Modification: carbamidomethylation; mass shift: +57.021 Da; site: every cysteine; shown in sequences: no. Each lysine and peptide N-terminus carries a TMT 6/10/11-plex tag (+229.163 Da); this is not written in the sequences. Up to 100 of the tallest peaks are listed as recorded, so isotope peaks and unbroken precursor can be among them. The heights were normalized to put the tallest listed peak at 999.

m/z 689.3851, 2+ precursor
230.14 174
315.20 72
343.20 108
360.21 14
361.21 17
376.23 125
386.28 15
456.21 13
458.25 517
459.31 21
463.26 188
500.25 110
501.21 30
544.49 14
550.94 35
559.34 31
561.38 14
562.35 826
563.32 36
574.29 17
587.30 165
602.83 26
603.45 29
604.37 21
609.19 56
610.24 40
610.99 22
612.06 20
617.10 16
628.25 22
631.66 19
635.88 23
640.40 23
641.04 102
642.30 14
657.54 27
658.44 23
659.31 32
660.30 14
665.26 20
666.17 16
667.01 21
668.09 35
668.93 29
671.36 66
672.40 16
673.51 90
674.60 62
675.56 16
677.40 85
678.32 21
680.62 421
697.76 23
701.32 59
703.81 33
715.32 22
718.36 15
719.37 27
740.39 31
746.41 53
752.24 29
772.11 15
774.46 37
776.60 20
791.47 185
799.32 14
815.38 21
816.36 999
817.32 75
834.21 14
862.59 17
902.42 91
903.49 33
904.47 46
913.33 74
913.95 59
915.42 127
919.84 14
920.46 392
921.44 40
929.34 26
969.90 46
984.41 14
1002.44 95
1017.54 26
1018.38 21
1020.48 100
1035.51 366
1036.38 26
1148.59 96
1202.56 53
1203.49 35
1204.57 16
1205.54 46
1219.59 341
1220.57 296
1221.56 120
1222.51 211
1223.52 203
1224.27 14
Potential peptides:
1. IDENDVSK (confidence 0.99)
Modifications: only the fixed ones
Formula: C53[13C]8H102N12[15N]2O21
Monoisotopic mass: 1376.7553 Da
Explained intensity: 59%
Backbone bonds with an ion: 7 of 7
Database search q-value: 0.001
Protein: Mediator of RNA polymerase II transcription subunit 14 (MED14, O60244)
Residues: 361-368
Taxon: Homo sapiens
Observed mass: 1376.756 Da
Assigned peaks: 315.20 a1; 343.20 b1; 376.23 y1; 458.25 b2; 459.31 b2 isotope; 463.26 y2; 559.34 a3; 562.35 y3; 563.32 y3 isotope; 587.30 b3; 659.31 y4-18; 677.40 y4; 678.32 y4 isotope; 680.62 precursor-18^2; 701.32 b4; 774.46 y5-17; 791.47 y5; 816.36 b5; 817.32 b5 isotope; 902.42 y6-18; 915.42 b6; 920.46 y6; 921.44 y6 isotope; 1002.44 b7; 1017.54 y7-18; 1035.51 y7; 1036.38 y7 isotope

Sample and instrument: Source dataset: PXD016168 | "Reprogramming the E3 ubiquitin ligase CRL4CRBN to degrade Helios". Organism(s): Homo sapiens. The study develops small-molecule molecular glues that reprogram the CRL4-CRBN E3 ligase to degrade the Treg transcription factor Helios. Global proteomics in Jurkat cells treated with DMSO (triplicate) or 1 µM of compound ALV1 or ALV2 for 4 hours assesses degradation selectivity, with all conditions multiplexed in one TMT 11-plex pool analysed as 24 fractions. Sample conditions: run type: fraction series; strain: Jurkat; material: cells; health: T-cell acute lymphoblastic leukemia cell line; time: 4 hours; tmt channels: vehicle (DMSO) x3, ALV1 1 µM, ALV2 1 µM; fraction: 6. The digest was prepared with trypsin. Acquired on Orbitrap Fusion Lumos with CID. MS2 resolution: low (0.5 m/z tolerance).